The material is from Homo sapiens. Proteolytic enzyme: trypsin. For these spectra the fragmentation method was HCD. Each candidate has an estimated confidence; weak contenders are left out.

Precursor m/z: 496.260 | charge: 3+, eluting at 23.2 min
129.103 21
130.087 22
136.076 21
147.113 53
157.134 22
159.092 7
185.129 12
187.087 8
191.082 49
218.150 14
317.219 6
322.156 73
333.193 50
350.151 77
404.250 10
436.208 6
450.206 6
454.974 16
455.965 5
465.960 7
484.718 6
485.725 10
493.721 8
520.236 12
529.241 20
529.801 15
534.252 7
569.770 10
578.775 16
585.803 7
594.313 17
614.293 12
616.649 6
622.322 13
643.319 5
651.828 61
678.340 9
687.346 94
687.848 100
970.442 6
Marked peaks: 687.848 [y(12)²⁺ M+1], 687.346 [y(12)²⁺], 651.828 [y(11)²⁺], 147.113 [y(1)], 157.134 [a(2)], 130.087 [y(1)-NH3], 129.103 [y(1)-H2O], 136.076 [immonium Y], 594.313 [y(10)²⁺], 218.150 [y(2)], 185.129 [b(2)], 404.250 [y(4)], 678.340 [y(12)-H2O²⁺], 585.803 [y(10)-NH3²⁺], 317.219 [y(3)], 643.319 [y(11)-NH3²⁺]
Shortlist:
1) IAN[Deamidated]ETRYPHSVAK	99%
Elemental formula: C65H103N19O21
Calculated mass: 1485.7576 Da
Matched intensity: 52%
Protein match: Beta-glucuronidase (GUSB, P08236)
Order not shown by the fragments: E4-H9